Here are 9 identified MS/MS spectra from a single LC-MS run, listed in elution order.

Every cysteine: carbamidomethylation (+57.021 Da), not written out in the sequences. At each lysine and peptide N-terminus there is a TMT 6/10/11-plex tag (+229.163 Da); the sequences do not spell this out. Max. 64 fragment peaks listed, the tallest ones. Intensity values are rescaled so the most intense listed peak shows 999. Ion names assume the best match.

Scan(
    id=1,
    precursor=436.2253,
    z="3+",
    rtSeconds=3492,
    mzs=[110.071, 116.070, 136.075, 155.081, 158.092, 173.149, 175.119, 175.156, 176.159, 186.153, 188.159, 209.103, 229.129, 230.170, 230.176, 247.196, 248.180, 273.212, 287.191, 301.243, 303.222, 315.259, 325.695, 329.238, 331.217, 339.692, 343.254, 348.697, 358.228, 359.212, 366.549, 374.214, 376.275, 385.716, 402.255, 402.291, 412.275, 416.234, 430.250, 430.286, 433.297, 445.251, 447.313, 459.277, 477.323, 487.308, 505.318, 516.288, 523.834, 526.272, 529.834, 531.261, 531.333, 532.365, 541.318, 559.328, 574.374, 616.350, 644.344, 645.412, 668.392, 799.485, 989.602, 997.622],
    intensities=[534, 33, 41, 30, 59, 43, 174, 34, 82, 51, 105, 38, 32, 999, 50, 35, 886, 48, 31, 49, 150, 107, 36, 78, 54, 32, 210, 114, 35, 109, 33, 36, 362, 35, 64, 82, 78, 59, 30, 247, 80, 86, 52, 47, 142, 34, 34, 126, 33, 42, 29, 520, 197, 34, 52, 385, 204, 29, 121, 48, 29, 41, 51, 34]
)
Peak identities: [(175.12, "y1 +R"), (374.21, "y3 +QA"), (445.25, "y4 +A"), (516.29, "y5 +A"), (359.21, "b1 +E"), (416.23, "b2 +G"), (531.26, "b3 +D"), (644.34, "b4 +L"), (158.09, "y1-NH3"), (229.13, "y2-NH3"), (331.22, "a1"), (616.35, "a4"), (230.17, "intact tag")]
Interpretation: EGDLM[Oxidation]AAQAR [0.99]
Modified residues: oxidation on M5
Elemental formula: C50[13C]4H92N15[15N]O19S
Bond coverage: 8 of 9

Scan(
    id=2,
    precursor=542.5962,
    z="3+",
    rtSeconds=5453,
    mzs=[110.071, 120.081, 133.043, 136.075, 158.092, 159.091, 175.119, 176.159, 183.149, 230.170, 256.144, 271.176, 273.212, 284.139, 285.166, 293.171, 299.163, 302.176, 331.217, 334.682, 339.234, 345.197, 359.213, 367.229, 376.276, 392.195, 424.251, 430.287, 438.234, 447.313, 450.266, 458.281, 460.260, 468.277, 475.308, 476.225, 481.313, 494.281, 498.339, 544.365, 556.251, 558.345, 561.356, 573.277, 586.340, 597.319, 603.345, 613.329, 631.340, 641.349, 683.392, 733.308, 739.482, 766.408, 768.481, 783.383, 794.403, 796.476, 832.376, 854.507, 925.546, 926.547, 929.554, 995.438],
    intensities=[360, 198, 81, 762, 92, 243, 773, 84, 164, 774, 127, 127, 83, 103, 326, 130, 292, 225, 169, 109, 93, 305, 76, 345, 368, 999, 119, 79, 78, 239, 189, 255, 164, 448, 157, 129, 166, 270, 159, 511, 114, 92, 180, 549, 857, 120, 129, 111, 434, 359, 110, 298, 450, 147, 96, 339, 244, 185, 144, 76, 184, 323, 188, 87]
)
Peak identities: [(175.12, "y1 +R"), (476.23, "y3 +WD"), (573.28, "y4 +P"), (733.31, "y5 +C"), (832.38, "y6 +V"), (995.44, "y7 +Y"), (367.23, "b1 +H"), (468.28, "b2 +T"), (631.34, "b3 +Y"), (794.40, "b4 +Y"), (158.09, "y1-NH3"), (556.25, "y4-NH3"), (450.27, "b2-H2O"), (613.33, "b3-H2O"), (438.23, "b5-H2O++"), (339.23, "a1"), (603.35, "a3"), (766.41, "a4"), (110.07, "H immonium"), (133.04, "C(cam) immonium"), (136.08, "Y immonium"), (159.09, "W immonium"), (230.17, "intact tag")]
Interpretation: HTYYVCPWDR [0.99]
Modified residues: only the fixed ones
Elemental formula: C72[13C]4H105N18[15N]O19S
Bond coverage: 8 of 9
Protein match: Myeloid associated differentiation marker (MYADM, A0A8D1RZD6)
Residues: 352-361

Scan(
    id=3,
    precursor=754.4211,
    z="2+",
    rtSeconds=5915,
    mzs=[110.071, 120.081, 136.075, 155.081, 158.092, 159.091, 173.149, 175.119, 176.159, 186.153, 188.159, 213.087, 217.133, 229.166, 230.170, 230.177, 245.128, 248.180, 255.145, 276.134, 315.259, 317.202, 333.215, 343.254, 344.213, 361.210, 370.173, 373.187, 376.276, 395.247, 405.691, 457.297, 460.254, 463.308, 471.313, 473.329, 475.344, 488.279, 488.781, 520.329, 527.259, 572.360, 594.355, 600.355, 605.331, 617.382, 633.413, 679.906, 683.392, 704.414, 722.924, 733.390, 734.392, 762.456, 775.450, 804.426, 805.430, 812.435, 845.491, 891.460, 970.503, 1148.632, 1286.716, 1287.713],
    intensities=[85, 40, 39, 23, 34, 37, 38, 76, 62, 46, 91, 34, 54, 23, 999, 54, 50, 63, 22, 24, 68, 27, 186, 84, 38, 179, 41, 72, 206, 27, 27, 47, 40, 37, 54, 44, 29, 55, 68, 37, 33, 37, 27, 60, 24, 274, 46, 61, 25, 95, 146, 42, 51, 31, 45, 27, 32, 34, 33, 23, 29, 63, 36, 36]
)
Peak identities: [(376.28, "y1 +K"), (463.31, "y2 +S"), (520.33, "y3 +G"), (617.38, "y4 +P"), (704.41, "y5 +S"), (775.45, "y6 +A"), (361.21, "b1 +M"), (605.33, "b3 +PF"), (733.39, "b4 +Q"), (804.43, "b5 +A"), (891.46, "b6 +S"), (600.36, "y4-NH3"), (970.50, "b7-H2O"), (333.22, "a1"), (373.19, "PFQ internal"), (120.08, "F immonium"), (230.17, "intact tag")]
Interpretation: MPFQASPGSK [0.99]
Modified residues: only the fixed ones
Elemental formula: C62[13C]8H112N14[15N]2O18S
Bond coverage: 8 of 9

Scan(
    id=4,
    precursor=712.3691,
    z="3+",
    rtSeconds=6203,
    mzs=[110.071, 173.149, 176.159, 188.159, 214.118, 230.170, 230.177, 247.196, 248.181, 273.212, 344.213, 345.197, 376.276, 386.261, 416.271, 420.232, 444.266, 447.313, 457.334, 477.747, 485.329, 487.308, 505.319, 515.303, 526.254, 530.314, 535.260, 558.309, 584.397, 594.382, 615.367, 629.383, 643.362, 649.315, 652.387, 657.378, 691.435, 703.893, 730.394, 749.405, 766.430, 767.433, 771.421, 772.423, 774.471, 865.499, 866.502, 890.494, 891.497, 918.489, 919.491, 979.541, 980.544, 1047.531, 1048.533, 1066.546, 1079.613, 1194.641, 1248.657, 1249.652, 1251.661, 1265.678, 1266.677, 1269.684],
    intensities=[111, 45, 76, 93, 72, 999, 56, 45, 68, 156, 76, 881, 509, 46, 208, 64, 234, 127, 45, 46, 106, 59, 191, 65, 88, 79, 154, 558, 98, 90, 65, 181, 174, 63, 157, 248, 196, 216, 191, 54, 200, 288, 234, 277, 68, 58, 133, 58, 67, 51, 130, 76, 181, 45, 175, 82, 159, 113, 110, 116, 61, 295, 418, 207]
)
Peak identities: [(376.28, "y1 +K"), (447.31, "y2 +A"), (594.38, "y3 +F"), (691.44, "y4 +P"), (345.20, "b1 +D"), (515.30, "b3 +LG"), (643.36, "b4 +Q"), (730.39, "b5 +S"), (477.75, "b7++ +HS"), (535.26, "b8++ +D"), (649.32, "b10++ +LD"), (774.47, "y5-CH4SO"), (526.25, "b8-H2O++"), (487.31, "a3"), (615.37, "a4"), (110.07, "H immonium"), (230.17, "intact tag")]
Interpretation: DLGQSHSDLDM[Oxidation]PFAK [0.99]
Modified residues: oxidation on M11
Elemental formula: C87[13C]8H149N21[15N]2O30S
Bond coverage: 11 of 14

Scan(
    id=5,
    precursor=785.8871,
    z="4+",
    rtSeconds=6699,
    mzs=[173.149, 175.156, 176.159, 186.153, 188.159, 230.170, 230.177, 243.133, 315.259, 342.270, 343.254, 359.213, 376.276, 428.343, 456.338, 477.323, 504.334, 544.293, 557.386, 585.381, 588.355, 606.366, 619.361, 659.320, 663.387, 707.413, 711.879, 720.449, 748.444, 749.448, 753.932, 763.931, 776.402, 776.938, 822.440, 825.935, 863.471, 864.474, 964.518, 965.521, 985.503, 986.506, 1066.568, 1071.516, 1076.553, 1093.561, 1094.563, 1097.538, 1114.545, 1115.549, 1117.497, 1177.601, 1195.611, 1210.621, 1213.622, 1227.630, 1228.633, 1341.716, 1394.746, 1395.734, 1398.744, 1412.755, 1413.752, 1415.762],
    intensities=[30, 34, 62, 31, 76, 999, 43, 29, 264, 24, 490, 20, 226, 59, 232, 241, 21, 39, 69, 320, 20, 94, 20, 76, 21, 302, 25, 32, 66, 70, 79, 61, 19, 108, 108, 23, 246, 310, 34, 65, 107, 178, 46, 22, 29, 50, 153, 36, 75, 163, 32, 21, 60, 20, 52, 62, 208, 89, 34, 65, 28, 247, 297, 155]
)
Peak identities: [(376.28, "y1 +K"), (504.33, "y2 +Q"), (711.88, "y11++"), (776.40, "y12++ +E"), (825.94, "y13++ +V"), (359.21, "b1 +E"), (544.29, "b3 +GQ"), (659.32, "b4 +D"), (1117.50, "b8"), (230.17, "intact tag")]
Interpretation: EGQDQSQDMELVETRPSGDGTFQK [0.90]
Modified residues: only the fixed ones
Elemental formula: C125[13C]8H212N34[15N]2O49S
Bond coverage: 9 of 23
Protein match: MHC class I antigen (SLA-2, A0A7R8RIF5)
Residues: 248-271

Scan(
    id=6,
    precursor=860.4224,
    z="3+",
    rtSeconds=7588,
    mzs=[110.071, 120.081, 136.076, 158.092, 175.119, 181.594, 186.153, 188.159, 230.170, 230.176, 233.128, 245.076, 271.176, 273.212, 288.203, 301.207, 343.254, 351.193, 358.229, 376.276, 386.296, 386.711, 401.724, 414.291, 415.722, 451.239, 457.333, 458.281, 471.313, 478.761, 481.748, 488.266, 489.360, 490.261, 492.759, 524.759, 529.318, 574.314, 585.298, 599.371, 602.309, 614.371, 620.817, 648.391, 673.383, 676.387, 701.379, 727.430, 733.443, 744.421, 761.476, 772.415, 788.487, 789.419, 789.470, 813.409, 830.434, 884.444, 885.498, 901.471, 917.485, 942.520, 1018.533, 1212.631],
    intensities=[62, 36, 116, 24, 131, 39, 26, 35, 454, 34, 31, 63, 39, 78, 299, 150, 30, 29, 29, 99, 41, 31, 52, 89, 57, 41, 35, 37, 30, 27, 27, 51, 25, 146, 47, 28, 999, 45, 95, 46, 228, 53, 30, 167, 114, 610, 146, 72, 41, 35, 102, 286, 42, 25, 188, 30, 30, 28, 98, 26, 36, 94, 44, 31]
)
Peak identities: [(175.12, "y1 +R"), (288.20, "y2 +I"), (917.49, "y8"), (1018.53, "y9 +T"), (830.43, "b4"), (415.72, "b4++"), (901.47, "b5 +A"), (451.24, "b5++"), (524.76, "b6++ +M[Oxidation]"), (158.09, "y1-NH3"), (271.18, "y2-NH3"), (813.41, "b4-NH3"), (884.44, "b5-NH3"), (230.17, "intact tag")]
Interpretation: RWEEAM[Oxidation]ANAQETGNLVMDIR [0.90]
Modified residues: oxidation on M6
Elemental formula: C105[13C]4H176N31[15N]O36S2
Bond coverage: 7 of 19

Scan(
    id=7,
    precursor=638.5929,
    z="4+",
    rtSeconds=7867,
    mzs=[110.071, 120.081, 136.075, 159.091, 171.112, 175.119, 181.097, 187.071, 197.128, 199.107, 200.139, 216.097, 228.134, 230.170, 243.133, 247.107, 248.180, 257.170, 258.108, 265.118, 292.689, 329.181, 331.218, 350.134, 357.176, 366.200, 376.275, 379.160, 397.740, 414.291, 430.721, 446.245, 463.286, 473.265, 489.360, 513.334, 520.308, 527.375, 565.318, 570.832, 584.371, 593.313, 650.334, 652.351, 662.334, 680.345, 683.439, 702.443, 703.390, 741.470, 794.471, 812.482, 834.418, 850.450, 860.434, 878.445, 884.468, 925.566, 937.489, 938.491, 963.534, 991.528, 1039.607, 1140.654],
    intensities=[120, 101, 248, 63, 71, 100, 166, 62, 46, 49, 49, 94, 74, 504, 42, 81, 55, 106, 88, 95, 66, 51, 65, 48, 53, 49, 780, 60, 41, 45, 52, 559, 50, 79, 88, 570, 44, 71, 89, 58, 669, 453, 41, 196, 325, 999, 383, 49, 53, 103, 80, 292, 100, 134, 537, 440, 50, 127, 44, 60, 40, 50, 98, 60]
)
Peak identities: [(376.28, "y1 +K"), (513.33, "y2 +H"), (257.17, "y2++"), (584.37, "y3 +A"), (292.69, "y3++"), (683.44, "y4 +V"), (812.48, "y5 +E"), (925.57, "y6 +L"), (463.29, "y6++"), (1039.61, "y7 +N"), (520.31, "y7++"), (1140.65, "y8 +T"), (570.83, "y8++"), (331.22, "b1 +T"), (446.25, "b2 +D"), (593.31, "b3 +F"), (680.35, "b4 +S"), (878.45, "b6 +PT"), (991.53, "b7 +L"), (794.47, "y5-H2O"), (397.74, "y5-H2O++"), (662.33, "b4-H2O"), (860.43, "b6-H2O"), (565.32, "a3"), (652.35, "a4"), (850.45, "a6"), (963.53, "a7"), (171.11, "VA internal"), (181.10, "PT-H2O internal"), (187.07, "GE internal"), (199.11, "PT internal"), (200.14, "NL-CO internal"), (216.10, "TN internal"), (228.13, "NL internal"), (243.13, "LE internal"), (247.11, "YT-H2O internal"), (258.11, "AGE internal"), (265.12, "YT internal"), (329.18, "TNL internal"), (350.13, "DFS internal"), (357.18, "NLE internal"), (379.16, "YTN internal"), (110.07, "H immonium"), (120.08, "F immonium"), (136.08, "Y immonium"), (230.17, "intact tag")]
Interpretation: TDFSPTLAGEYTNLEVAHK [0.99]
Modified residues: only the fixed ones
Elemental formula: C109[13C]8H181N25[15N]2O36
Bond coverage: 14 of 18
Protein match: Reticulon (RTN4, A0A8D1UIZ3)
Residues: 886-904

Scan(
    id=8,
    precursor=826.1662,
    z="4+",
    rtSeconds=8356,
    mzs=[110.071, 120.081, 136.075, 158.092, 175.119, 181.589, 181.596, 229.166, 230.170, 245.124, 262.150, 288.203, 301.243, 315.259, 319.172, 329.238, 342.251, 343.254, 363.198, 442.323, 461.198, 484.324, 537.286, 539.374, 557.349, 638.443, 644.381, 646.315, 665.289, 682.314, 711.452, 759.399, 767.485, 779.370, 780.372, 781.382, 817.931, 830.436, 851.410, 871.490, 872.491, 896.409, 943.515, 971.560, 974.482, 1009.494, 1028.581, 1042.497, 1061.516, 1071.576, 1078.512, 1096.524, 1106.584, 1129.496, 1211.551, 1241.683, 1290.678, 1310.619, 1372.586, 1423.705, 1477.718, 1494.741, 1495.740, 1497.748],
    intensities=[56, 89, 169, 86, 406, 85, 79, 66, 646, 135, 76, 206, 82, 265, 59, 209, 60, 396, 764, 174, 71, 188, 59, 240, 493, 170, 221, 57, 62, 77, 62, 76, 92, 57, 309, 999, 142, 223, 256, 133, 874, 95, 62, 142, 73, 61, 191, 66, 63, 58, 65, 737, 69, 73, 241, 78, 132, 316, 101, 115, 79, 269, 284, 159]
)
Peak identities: [(175.12, "y1 +R"), (484.32, "y4 +PIV"), (711.45, "y6 +NI"), (1071.58, "y10"), (1241.68, "y12 +GL"), (329.24, "b1 +V"), (539.37, "b3 +PI"), (638.44, "b4 +V"), (767.49, "b5 +E"), (158.09, "y1-NH3"), (301.24, "a1"), (110.07, "H immonium"), (136.08, "Y immonium"), (230.17, "intact tag")]
Interpretation: VPIVENSECDM[Oxidation]QYHLGLSTGDNIPIVR [0.90]
Modified residues: oxidation on M11
Elemental formula: C139[13C]4H230N37[15N]O47S2
Bond coverage: 9 of 26
Likely also present: LVDSLDVGFDTSR/2 at m/z 826.94, with y2 262.15, y3 363.20, b2 442.32, b3 557.35, b4 644.38, y6 682.31, y7 781.38, b6 872.49, y8 896.41, b7 971.56, y9 1009.49, b8 1028.58, y10 1096.52, y11 1211.55, b10 1290.68, y12 1310.62

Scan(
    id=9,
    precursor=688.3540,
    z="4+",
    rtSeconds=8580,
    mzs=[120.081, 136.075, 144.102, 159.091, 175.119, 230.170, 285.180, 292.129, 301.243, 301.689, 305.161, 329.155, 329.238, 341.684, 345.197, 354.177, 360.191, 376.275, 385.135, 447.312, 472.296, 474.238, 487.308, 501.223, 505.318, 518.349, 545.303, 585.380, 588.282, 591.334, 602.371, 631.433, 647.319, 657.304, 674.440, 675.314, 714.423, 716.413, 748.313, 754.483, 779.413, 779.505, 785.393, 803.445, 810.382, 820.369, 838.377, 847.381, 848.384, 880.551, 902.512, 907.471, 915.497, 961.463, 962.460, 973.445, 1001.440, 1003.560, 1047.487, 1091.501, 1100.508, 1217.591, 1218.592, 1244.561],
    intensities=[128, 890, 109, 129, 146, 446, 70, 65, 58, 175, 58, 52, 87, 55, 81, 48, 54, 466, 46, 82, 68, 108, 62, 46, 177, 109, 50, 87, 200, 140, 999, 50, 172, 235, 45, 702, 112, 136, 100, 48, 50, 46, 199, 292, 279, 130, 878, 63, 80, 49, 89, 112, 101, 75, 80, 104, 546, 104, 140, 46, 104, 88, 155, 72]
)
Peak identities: [(376.28, "y1 +K"), (505.32, "y2 +E"), (602.37, "y3 +P"), (301.69, "y3++"), (716.41, "y4 +N"), (803.45, "y5 +S"), (902.51, "y6 +V"), (1003.56, "y7 +T"), (345.20, "b1 +D"), (474.24, "b2 +E"), (588.28, "b3 +N"), (675.31, "b4 +S"), (838.38, "b5 +Y"), (1001.44, "b6 +Y"), (1100.51, "b7 +V"), (1244.56, "b9 +SG"), (487.31, "y2-H2O"), (657.30, "b4-H2O"), (820.37, "b5-H2O"), (647.32, "a4"), (810.38, "a5"), (973.45, "a6"), (292.13, "GAY internal"), (136.08, "Y immonium"), (230.17, "intact tag")]
Interpretation: DENSYYVSGVGAYLTVSNPEK [0.99]
Modified residues: only the fixed ones
Elemental formula: C117[13C]8H190N26[15N]2O41
Bond coverage: 15 of 20

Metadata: This sample is of Sus scrofa domesticus origin. Sample conditions: material: lung tissue; tmt mix: control and hydrogen sulfide inhalation lung samples; fraction: fraction 4. The protein sample was treated with trypsin for digestion. Run on Orbitrap Fusion Lumos, fragmented with HCD.